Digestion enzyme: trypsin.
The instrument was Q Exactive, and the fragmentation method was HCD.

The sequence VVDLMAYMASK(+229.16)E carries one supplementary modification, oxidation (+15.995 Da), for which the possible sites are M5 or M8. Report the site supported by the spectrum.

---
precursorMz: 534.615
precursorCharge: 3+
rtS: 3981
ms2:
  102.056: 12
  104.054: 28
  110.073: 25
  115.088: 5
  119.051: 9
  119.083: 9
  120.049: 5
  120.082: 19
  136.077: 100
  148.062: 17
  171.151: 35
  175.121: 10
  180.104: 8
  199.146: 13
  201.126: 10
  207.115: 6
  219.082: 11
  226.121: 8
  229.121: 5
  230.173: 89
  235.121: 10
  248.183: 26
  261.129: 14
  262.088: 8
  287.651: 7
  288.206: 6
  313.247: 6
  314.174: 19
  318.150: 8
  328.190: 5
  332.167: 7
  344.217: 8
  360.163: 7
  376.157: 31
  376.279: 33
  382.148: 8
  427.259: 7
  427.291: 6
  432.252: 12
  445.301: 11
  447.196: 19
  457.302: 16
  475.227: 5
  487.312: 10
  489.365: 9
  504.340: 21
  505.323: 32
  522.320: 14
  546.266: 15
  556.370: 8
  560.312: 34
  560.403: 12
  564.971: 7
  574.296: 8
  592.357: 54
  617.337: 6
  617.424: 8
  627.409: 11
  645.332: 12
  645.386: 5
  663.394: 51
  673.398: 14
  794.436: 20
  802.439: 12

Localized to M5: VVDLM(+15.99)AYMASK(+229.16)E. The assignment to M5 agrees with b5 at 574.296, b6 at 645.332 and y5 at 794.436, while the assignment to M8 does not.

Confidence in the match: 99%
Annotation: 148.06 y1 +E, 505.32 y2 +K(+229.16), 592.36 y3 +S, 663.39 y4 +A, 794.44 y5 +M, 199.15 b2 +VV, 314.17 b3 +D, 427.26 b4 +L, 574.30 b5 +M(+15.99), 645.33 b6 +A, 487.31 y2-H2O, 645.39 y4-H2O, 171.15 a2, 617.34 a6, 328.19 int VDL, 332.17 int LM(+15.99)A, 376.16 int DLM(+15.99), 382.15 int M(+15.99)AY, 447.20 int DLM(+15.99)A, 475.23 int VDLM(+15.99), 102.06 immonium E, 104.05 immonium M, 136.08 immonium Y, 230.17 tag ion